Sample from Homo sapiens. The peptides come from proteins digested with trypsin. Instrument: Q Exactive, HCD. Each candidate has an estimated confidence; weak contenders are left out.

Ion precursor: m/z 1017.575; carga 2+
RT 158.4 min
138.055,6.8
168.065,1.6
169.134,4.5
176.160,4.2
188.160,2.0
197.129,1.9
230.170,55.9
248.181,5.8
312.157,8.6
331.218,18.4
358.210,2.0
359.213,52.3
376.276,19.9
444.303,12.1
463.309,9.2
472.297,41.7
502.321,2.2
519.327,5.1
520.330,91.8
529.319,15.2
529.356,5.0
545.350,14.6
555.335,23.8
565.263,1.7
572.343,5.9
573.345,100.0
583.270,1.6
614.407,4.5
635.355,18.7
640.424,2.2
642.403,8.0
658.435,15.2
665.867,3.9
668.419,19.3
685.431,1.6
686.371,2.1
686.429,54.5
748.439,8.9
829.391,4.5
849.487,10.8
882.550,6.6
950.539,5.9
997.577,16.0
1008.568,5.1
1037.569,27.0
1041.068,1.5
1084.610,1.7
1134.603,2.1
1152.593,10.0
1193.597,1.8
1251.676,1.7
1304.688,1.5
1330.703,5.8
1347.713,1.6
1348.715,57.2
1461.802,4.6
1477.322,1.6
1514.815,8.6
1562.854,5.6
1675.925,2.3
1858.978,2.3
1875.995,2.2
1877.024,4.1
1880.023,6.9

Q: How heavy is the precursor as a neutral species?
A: Mass (neutral) 2033.135 Da, computed as (m/z − 1.00728) × 2.

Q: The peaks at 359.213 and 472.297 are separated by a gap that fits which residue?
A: Gap 113.084: leucine or isoleucine (L/I), residue mass 113.084.

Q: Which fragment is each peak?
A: 376.28: y1, 463.31: y2, 520.33: y3, 635.36: y4, 748.44: y5, 849.49: y6, 950.54: y7, 1037.57: y8, 1152.59: y9, 1348.72: y11, 1461.80: y12, 1562.85: y13, 1675.93: y14, 359.21: b1, 472.30: b2, 573.35: b3, 686.43: b4, 882.55: b6, 997.58: b7, 1084.61: b8, 1514.82: b12, 502.32: y3-H2O, 1330.70: y11-H2O, 555.34: b3-H2O, 668.42: b4-H2O, 331.22: a1, 444.30: a2, 545.35: a3, 658.44: a4, 1008.57: p-H2O²⁺, 169.13: int(PV-CO), 197.13: int(PV), 312.16: int(PVD), 230.17: tag ion

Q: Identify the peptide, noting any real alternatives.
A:
  (+229.16)-ELTLPVDSTTLDGSK(+229.16), 99%

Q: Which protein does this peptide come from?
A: Dyslexia-associated protein KIAA0319-like protein (KIAA0319L, Q8IZA0), residues 608 to 622.